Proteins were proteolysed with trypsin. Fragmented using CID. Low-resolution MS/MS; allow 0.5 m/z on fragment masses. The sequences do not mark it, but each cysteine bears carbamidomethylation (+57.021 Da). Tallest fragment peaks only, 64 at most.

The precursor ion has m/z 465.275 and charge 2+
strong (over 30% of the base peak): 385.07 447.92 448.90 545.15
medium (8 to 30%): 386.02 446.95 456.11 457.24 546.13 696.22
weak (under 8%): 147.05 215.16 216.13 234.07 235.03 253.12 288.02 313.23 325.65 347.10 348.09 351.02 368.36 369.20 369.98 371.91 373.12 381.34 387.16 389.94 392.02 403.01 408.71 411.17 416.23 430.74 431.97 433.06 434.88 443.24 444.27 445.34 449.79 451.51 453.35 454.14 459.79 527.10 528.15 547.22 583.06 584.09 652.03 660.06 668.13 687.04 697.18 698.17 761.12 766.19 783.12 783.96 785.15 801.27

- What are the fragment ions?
  234.07 [y_2 +SK], 447.92 [y_4 +TL], 545.15 [y_5 +P], 660.06 [y_6 +D], 385.07 [b_3 +IRD], 583.06 [b_5 +PT], 696.22 [b_6 +L], 527.10 [y_5-H2O], 253.12 [b_2-NH3], 766.19 [b_7-NH3], 456.11 [p-H2O++], 386.02 [b_3 M+1], 546.13 [y_5 M+1], 584.09 [b_5 M+1], 697.18 [b_6 M+1]

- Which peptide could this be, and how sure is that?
  IRDPTLSK
Certainty: 99%
Also possible: nothing close

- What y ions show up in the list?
  y2, y4, y5 and y6.

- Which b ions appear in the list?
  b3, b5 and b6.

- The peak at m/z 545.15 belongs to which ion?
  m/z 545.15 corresponds to y_5, i.e. the last 5 residues (PTLSK), charge 1+.